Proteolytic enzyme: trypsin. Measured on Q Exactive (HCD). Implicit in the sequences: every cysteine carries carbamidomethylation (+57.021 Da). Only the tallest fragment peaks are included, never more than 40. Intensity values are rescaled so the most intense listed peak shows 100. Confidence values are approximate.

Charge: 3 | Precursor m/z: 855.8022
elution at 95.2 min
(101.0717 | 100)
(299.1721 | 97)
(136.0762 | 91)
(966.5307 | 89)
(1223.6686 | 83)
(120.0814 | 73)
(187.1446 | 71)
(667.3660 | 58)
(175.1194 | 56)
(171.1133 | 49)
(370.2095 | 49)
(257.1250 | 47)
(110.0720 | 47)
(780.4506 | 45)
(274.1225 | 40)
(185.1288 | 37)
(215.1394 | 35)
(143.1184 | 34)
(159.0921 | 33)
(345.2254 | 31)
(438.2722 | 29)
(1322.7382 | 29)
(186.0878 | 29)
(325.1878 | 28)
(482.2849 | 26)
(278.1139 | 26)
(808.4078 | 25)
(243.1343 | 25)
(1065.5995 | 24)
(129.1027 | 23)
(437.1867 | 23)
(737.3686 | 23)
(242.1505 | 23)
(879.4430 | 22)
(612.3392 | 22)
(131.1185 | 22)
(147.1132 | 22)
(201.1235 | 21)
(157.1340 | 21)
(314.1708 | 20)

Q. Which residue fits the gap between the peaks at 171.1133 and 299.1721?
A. That is a gap of 128.0588, so it matches glutamine (Q) (residue mass 128.0586).

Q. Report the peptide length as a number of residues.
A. Number of residues: 24.

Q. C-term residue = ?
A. Arginine (R).

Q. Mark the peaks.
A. 175.1194 is y1, 345.2254 is y3, 482.2849 is y4, 667.3660 is y6, 780.4506 is y7, 966.5307 is y8, 1065.5995 is y9, 1223.6686 is y11, 1322.7382 is y12, 171.1133 is b2, 299.1721 is b3, 370.2095 is b4, 612.3392 is b6, 143.1184 is a2, 157.1340 is internal-AL-CO, 185.1288 is internal-AL, 186.0878 is internal-GQ, 201.1235 is internal-TV, 215.1394 is internal-LE-CO, 242.1505 is internal-LQ, 243.1343 is internal-LE, 257.1250 is internal-GQA, 278.1139 is internal-GYG, 314.1708 is internal-ALE, 101.0717 is imm. Q, 110.0720 is imm. H, 136.0762 is imm. Y, 159.0921 is imm. W

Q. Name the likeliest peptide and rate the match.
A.
  LGQALELGYGLQVGTVWINAHGLR (prob. 0.99)